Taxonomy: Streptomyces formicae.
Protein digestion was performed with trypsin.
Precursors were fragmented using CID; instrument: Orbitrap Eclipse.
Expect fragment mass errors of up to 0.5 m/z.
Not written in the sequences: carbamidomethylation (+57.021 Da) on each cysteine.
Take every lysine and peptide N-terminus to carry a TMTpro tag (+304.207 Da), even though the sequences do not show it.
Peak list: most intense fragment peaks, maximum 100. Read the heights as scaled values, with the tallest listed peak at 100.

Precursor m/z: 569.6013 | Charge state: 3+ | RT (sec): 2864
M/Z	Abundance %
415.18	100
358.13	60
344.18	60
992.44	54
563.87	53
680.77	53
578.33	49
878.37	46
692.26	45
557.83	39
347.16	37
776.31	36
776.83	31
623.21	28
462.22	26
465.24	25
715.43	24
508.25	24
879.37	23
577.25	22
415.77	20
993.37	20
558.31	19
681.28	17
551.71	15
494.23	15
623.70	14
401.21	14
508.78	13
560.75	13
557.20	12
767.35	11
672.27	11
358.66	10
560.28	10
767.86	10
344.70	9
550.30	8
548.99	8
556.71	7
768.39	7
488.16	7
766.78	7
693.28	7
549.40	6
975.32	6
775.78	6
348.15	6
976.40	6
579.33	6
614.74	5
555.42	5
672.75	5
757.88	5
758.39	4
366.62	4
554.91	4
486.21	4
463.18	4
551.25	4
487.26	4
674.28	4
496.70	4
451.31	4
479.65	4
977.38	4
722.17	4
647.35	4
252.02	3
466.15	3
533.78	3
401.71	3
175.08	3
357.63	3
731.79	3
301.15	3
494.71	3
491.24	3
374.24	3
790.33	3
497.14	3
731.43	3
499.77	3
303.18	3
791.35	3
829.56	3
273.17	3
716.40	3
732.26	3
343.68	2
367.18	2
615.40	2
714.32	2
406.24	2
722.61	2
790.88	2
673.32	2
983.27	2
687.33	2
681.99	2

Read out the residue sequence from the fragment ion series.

Precursor record: m/z 569.6013 | charge 3+ | neutral mass 1705.782 Da.

y series, C-terminal end first, starting from the mass of water plus a proton (19.018):
y1 175.08: +156.06 = R
y3 347.16: +172.08 = a gap consistent with A + T, or D + G
y4 462.22: +115.06 = D
y5 577.25: +115.03 = D
y6 692.26: +115.01 = D
y7 878.37: +186.11 = W
y8 992.44: +114.07 = N
End of the y ladder to MH+: 714.35 = an unassigned stretch

b ladder, starting at 1.007 for a proton, read from the N-terminus:
b1 465.24: +464.23 = C(+57.02) with the terminal +304.21
b2 578.33: +113.09 = L/I
b3 715.43: +137.10 = H

Sequence with mass gaps: CLHNWDDD<172.08>R. L stands for leucine or isoleucine, which have the same mass.

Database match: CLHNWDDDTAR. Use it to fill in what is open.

172.08 Da is TA, whose residues add up to 172.085.
The peptide's calculated mass is 1705.780 Da.

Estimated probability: 0.99
Ions assigned: 175.08 = y1; 347.16 = y3; 358.13 = b3^2+; 415.18 = b4^2+ or y10^3+; 462.22 = y4; 463.18 = y4 iso1; 465.24 = b1; 466.15 = b1 iso1; 496.70 = y8^2+; 508.25 = b5^2+; 550.30 = a2; 560.28 = b2-18; 563.87 = precursor-18^3+; 577.25 = y5; 578.33 = b2; 579.33 = b2 iso1; 623.21 = b7^2+; 672.27 = b8-17^2+ or b8-18^2+; 680.77 = b8^2+; 692.26 = y6; 693.28 = y6 iso1; 715.43 = b3; 716.40 = b3 iso1; 878.37 = y7; 879.37 = y7 iso1; 992.44 = y8; 993.37 = y8 iso1